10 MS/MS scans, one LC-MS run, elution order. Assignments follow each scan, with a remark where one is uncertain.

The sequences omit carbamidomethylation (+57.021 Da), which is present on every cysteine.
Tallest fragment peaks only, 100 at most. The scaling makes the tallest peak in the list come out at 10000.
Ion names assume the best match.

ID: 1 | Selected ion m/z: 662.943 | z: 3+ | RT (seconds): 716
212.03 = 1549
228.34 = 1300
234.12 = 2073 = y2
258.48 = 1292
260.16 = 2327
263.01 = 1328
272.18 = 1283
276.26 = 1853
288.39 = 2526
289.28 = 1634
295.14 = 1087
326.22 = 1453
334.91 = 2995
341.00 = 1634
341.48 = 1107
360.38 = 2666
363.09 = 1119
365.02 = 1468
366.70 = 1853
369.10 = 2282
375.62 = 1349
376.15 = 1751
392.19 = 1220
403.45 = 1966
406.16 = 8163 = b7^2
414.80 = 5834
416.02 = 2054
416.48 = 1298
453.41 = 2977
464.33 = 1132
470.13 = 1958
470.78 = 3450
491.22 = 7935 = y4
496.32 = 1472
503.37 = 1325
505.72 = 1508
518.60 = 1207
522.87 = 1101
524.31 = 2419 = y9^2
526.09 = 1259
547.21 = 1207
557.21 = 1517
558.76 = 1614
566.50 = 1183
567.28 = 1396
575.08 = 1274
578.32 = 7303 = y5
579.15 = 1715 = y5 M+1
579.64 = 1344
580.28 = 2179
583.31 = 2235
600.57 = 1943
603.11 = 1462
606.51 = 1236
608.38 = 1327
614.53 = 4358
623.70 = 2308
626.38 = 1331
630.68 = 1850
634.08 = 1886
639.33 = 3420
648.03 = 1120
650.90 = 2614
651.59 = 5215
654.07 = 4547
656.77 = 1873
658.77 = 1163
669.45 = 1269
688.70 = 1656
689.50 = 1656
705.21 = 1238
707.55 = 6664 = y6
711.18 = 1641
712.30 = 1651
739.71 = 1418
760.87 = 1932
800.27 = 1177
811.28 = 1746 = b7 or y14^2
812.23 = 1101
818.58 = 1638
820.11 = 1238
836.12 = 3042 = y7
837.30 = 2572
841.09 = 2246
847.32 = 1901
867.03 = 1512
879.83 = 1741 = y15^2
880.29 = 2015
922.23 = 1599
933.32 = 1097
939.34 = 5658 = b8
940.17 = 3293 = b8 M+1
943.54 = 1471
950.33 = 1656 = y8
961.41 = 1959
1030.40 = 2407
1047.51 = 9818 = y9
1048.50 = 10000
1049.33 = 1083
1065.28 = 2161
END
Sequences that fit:
  VQHN(+0.98)GNCQPNEESPCSK selected as M+1 (75%)
  VQHNGN(+0.98)CQPNEESPCSK selected as M+1 (15%)

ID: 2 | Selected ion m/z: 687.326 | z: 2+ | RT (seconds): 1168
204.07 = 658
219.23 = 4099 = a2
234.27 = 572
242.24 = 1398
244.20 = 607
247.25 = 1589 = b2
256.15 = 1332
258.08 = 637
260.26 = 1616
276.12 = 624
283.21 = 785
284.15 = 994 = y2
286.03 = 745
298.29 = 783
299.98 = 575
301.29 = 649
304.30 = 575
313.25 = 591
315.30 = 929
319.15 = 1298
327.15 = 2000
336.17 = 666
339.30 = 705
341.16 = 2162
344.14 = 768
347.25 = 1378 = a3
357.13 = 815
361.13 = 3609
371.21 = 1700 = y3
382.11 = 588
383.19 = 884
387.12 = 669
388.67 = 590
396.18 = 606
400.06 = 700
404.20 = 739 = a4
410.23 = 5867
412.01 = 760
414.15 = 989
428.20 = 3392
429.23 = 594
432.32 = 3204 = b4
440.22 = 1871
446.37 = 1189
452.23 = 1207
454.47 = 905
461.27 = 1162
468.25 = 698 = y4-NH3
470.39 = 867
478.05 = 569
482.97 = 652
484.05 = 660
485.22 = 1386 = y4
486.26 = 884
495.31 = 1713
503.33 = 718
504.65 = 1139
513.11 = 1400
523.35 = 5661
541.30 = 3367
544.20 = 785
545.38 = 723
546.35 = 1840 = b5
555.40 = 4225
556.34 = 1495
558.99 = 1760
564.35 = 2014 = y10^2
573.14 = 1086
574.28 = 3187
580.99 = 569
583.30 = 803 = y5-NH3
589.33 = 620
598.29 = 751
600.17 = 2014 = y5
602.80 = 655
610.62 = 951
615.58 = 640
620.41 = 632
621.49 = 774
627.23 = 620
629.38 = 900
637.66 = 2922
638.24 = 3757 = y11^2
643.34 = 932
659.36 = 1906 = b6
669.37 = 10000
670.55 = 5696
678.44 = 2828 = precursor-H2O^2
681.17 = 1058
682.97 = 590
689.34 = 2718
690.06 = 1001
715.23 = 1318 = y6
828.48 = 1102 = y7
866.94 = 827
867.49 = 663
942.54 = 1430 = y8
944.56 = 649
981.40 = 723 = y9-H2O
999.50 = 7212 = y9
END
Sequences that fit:
  VFQGNLDN(+0.98)NSHK (65%)
  VFQGNLDNN(+0.98)SHK (35%)
The site of the modification is ambiguous.

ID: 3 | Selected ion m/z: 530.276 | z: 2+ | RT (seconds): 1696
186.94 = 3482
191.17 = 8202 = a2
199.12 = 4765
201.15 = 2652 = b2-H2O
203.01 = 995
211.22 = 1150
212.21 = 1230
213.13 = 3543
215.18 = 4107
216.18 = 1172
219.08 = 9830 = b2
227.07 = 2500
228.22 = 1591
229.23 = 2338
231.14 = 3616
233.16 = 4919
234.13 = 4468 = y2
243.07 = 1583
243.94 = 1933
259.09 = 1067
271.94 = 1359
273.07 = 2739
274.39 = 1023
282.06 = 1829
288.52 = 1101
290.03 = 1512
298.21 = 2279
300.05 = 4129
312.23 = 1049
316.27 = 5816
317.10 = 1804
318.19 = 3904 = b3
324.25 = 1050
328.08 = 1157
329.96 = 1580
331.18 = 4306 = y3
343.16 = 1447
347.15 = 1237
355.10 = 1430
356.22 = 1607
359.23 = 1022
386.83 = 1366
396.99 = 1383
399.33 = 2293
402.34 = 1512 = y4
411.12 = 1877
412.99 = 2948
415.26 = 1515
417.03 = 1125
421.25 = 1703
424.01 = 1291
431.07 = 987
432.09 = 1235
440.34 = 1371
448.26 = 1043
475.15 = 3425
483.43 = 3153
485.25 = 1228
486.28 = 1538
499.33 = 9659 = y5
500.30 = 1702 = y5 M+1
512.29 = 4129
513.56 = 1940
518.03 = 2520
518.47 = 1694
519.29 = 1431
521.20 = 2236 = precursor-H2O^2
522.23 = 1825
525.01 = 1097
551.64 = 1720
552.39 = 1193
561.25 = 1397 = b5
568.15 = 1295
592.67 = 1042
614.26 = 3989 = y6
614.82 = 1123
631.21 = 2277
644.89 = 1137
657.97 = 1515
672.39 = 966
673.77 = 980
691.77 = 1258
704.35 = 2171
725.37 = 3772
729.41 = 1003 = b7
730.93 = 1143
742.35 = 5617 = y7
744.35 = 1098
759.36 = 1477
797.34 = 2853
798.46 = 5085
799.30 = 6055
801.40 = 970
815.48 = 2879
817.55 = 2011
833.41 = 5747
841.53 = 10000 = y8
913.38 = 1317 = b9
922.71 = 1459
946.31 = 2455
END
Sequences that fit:
  AFVQDPAPSK (99%)

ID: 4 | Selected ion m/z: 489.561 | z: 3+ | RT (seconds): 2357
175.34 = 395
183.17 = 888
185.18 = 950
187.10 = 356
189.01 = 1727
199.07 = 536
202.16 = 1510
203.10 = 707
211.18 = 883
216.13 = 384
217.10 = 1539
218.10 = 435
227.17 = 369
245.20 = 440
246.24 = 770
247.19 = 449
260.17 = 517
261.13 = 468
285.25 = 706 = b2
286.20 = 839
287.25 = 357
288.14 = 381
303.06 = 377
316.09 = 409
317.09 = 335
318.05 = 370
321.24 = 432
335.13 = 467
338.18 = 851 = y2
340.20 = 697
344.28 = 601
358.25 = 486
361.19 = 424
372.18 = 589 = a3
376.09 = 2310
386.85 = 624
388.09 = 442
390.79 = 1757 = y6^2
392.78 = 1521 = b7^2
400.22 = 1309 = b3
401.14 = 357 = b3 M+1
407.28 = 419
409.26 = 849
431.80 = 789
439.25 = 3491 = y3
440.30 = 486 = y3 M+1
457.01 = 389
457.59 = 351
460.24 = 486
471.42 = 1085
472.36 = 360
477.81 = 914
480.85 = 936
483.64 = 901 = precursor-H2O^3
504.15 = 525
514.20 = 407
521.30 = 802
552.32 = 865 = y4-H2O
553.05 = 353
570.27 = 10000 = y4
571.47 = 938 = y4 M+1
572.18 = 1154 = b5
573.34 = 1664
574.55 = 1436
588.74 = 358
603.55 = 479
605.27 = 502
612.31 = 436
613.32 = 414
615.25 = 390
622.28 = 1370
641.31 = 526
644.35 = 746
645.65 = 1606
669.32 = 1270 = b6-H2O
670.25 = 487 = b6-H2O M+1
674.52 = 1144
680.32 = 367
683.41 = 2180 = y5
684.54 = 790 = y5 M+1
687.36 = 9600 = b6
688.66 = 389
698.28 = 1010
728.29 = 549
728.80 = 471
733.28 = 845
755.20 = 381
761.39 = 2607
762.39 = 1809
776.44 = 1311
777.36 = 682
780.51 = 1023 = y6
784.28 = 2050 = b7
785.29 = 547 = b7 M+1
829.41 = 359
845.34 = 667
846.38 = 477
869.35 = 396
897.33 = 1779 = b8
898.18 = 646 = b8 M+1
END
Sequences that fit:
  RQN(+0.98)GDDPLMTYR (95%)
  RQ(+0.98)NGDDPLMTYR (5%)
The site of the modification is ambiguous.

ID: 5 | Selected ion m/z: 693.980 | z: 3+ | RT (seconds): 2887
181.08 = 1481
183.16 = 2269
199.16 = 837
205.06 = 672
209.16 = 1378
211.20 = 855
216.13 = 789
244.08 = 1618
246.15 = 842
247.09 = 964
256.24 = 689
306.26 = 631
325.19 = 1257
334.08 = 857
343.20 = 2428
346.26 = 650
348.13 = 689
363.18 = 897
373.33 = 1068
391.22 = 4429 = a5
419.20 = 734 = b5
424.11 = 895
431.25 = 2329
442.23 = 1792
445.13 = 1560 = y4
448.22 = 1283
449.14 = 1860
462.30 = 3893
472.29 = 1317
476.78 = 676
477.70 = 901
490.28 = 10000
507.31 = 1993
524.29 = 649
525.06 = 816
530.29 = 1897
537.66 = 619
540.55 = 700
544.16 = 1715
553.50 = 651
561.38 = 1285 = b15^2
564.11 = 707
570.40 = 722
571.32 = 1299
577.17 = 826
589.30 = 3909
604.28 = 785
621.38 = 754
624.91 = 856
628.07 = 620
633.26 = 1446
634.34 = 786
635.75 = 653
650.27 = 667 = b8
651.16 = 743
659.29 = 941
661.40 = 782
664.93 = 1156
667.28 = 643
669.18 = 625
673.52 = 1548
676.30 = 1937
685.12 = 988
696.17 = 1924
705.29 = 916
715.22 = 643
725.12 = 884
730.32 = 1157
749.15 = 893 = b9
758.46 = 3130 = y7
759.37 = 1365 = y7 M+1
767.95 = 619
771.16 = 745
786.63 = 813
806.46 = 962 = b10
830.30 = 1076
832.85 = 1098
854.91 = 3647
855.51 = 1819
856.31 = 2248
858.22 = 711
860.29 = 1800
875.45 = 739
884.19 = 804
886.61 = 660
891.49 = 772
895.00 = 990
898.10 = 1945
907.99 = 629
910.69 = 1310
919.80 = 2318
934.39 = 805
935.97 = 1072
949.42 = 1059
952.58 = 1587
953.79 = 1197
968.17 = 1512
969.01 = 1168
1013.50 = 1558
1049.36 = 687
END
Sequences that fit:
  GGGSCSGSVGGGGSGSLPSQ(+0.98)RGGR selected as M+1 (30%)
  GGGSCSGSVGGGGSGSLPSQRGGR selected as M+2 (20%)
  GM(+15.99)PNVEDAESWYGRPMPK (10%)

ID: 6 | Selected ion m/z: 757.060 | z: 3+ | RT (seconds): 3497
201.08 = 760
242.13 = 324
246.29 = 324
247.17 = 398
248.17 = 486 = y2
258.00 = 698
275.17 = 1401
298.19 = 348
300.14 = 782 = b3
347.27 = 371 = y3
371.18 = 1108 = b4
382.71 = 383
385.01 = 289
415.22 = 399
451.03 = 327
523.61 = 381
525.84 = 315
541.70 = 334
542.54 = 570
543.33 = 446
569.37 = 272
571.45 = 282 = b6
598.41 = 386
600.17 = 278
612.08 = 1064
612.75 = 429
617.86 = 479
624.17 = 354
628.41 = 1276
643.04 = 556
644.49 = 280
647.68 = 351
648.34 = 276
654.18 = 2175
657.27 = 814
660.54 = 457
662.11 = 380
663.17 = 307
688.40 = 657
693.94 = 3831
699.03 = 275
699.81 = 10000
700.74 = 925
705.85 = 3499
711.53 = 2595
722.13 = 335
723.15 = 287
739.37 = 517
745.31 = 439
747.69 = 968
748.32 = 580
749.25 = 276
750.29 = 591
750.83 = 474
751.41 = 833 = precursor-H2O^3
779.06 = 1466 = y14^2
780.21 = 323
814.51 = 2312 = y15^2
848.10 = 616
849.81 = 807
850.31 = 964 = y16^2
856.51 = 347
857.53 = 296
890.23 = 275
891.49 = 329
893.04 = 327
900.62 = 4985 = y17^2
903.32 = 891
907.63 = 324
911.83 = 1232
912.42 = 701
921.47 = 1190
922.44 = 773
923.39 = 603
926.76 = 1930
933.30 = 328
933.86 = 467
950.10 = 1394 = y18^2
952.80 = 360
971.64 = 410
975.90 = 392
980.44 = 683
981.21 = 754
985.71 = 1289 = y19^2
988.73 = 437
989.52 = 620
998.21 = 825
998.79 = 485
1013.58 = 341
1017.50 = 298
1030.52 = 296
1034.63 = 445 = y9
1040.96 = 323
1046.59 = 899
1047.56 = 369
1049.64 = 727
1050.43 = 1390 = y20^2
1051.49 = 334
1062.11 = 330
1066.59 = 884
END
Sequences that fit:
  AVEAVTAAGSQHIQTLTDEVTK (99%)

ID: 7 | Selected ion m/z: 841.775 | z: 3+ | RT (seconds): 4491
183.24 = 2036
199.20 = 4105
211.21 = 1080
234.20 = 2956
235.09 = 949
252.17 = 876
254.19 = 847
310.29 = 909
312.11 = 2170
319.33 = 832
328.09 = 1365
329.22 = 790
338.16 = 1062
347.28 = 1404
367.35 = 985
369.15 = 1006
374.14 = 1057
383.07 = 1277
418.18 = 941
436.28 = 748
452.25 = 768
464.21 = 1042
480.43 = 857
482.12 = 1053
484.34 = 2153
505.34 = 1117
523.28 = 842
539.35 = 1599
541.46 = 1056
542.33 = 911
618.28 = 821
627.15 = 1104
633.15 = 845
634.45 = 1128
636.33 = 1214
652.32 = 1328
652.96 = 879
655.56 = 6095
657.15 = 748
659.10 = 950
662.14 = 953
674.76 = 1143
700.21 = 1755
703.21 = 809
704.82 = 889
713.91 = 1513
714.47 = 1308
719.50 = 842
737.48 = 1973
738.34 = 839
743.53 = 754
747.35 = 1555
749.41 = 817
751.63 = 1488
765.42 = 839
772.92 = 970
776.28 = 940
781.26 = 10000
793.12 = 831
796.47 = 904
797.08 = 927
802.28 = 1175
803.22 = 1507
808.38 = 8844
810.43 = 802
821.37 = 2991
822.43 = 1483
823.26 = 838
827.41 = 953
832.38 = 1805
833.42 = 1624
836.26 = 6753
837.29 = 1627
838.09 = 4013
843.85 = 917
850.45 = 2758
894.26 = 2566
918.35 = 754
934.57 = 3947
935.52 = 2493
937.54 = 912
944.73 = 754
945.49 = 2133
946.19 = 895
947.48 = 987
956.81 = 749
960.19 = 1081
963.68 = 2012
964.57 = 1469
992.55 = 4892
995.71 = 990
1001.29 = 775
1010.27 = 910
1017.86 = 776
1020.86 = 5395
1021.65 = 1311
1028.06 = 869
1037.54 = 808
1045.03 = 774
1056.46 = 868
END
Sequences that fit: not identified

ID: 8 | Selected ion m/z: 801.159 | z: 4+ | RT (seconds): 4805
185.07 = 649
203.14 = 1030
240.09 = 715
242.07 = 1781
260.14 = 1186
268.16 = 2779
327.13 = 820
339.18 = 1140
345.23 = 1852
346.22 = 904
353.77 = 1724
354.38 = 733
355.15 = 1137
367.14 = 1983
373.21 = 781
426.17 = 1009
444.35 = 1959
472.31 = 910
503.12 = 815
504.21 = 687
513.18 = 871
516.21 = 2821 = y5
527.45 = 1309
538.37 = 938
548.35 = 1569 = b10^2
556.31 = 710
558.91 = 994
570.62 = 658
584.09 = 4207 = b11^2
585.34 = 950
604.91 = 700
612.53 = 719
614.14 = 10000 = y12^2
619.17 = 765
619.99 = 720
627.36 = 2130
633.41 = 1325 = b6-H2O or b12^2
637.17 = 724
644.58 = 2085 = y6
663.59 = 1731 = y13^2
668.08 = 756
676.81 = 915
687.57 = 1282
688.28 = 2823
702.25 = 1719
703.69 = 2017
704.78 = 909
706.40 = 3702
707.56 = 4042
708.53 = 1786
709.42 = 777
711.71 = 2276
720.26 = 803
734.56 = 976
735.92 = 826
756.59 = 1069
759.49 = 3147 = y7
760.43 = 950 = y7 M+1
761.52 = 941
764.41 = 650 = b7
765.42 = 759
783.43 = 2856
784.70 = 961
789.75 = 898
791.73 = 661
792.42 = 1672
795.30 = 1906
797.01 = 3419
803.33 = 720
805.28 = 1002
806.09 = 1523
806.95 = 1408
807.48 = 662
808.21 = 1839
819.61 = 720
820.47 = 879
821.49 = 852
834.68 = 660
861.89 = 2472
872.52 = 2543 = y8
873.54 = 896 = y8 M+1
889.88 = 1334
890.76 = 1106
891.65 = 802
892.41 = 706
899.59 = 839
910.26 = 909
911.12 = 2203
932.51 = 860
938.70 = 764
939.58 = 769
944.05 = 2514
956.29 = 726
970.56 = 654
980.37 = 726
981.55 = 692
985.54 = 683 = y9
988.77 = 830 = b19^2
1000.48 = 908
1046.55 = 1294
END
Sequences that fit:
  INNAHTIGCNAVSWAPAVVPGSLIDQPSGQK (99%)

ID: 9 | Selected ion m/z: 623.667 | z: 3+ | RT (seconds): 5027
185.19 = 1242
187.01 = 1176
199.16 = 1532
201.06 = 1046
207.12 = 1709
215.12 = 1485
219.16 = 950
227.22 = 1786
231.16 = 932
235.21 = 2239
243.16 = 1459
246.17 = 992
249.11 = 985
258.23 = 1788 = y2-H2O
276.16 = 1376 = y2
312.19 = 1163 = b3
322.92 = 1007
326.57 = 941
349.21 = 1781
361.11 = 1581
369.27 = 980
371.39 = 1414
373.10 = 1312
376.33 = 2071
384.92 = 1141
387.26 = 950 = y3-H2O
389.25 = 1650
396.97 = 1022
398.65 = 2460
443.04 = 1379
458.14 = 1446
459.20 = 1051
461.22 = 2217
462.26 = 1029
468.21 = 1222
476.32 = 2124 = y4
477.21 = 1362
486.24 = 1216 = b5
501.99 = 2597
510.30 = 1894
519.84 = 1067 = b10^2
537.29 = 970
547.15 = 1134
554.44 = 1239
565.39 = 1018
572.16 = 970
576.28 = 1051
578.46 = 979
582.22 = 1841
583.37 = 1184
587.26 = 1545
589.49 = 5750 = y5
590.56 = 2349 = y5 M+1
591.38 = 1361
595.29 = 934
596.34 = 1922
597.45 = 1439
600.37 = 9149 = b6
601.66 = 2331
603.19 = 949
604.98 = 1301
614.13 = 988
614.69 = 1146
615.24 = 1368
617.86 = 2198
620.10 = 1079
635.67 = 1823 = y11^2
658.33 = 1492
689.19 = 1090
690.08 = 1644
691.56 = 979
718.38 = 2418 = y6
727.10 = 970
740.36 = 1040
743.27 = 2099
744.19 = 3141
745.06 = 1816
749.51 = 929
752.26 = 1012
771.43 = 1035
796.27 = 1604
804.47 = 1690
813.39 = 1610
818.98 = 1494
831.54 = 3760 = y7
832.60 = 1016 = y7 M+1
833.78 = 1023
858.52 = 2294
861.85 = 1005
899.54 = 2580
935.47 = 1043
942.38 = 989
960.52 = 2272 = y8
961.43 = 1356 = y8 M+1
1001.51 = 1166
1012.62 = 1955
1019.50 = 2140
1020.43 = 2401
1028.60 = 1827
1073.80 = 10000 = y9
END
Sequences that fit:
  PLTSSNPVLELELAEEK (99%)

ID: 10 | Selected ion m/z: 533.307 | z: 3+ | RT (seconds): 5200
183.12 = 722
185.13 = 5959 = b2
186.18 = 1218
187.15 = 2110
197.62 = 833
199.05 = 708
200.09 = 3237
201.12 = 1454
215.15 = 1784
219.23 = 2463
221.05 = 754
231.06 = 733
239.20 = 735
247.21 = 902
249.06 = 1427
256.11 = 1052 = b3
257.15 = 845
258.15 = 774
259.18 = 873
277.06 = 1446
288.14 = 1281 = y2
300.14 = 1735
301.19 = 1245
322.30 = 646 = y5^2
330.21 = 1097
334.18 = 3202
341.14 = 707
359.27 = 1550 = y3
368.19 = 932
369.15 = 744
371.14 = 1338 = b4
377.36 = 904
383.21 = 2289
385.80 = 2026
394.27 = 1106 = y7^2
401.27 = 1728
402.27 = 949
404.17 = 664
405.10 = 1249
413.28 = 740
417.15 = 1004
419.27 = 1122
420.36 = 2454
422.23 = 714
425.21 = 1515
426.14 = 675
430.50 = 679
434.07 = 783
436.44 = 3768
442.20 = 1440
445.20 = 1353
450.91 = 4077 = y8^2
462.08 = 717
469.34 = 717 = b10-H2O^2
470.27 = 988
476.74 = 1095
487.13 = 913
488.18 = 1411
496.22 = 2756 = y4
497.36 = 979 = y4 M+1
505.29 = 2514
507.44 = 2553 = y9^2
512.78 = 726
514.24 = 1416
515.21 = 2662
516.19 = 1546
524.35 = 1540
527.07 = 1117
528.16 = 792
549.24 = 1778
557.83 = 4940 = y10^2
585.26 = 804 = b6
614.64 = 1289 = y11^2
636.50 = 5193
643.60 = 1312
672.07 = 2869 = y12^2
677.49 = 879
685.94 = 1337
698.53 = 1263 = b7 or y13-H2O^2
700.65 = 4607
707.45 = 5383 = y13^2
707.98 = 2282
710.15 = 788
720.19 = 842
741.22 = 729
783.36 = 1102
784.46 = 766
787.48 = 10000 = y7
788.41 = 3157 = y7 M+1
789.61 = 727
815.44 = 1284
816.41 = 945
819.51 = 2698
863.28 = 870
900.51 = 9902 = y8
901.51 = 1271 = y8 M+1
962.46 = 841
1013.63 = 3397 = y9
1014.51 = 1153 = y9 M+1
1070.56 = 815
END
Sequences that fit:
  AIADITLLSGFHALR (99%)

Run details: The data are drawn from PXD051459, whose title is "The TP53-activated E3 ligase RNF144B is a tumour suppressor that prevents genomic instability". Taxon: Mus musculus. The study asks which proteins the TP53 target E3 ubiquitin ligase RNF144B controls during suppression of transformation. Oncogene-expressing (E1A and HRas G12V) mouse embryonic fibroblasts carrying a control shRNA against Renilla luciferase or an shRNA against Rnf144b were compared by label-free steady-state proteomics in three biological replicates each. Conditions of this sample: material: oncogene-expressing (E1A, HRas G12V) mouse embryonic fibroblasts; genotype: control shRNA (Renilla); medium: DMEM with 10% FBS. Proteins were digested with trypsin. Instrument and fragmentation method: Orbitrap Eclipse, HCD. MS2 resolution: low (0.5 m/z tolerance).